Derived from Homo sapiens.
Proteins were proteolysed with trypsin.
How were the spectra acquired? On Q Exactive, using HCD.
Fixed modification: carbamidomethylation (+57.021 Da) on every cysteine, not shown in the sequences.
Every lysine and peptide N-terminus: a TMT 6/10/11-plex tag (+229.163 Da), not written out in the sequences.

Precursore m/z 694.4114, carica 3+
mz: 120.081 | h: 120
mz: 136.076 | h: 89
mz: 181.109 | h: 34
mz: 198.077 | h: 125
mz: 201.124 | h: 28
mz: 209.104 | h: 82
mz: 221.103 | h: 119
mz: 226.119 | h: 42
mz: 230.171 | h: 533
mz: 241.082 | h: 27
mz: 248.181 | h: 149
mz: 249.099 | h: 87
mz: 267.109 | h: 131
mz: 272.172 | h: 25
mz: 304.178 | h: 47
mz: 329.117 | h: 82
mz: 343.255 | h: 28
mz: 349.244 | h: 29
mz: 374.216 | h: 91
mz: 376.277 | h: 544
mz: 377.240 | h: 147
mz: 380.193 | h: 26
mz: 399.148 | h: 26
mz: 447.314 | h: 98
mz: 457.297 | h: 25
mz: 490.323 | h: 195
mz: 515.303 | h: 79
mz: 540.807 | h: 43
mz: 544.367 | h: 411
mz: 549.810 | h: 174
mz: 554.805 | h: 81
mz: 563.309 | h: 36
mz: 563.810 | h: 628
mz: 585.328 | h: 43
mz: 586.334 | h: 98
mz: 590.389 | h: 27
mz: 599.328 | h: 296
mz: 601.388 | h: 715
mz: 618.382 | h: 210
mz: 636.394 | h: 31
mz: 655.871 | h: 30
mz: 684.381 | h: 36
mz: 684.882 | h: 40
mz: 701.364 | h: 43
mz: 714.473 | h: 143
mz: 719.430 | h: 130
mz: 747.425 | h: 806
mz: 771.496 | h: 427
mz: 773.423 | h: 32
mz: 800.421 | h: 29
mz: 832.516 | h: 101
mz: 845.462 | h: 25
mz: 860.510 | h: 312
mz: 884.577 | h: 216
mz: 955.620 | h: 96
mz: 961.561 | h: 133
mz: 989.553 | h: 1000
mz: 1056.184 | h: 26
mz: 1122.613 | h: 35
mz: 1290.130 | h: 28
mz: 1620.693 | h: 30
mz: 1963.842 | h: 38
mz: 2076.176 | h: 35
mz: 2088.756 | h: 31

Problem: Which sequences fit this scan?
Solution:
#1 FIQEIEHALGLGPAK | 99%

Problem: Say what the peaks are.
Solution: 120.081 immonium F; 181.109 internal HA-28; 209.104 internal HA; 226.119 internal GPA; 230.171 whole tag; 249.099 internal EH-18; 267.109 internal EH; 349.244 a1; 376.277 y1; 377.240 b1; 380.193 internal IEH; 447.314 y2; 490.323 b2; 544.367 y3; 554.805 b7-18^2+; 563.810 b7^2+; 590.389 a3; 599.328 b8^2+; 601.388 y4; 618.382 b3; 655.871 b9^2+; 684.381 b10^2+; 684.882 b10^2+ isotope; 714.473 y5; 719.430 a4; 747.425 b4; 771.496 y6; 832.516 a5; 860.510 b5; 884.577 y7; 955.620 y8; 961.561 a6; 989.553 b6

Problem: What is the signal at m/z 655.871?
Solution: That peak, m/z 655.871, is b9^2+: the first 9 residues (FIQEIEHAL), charge 2+.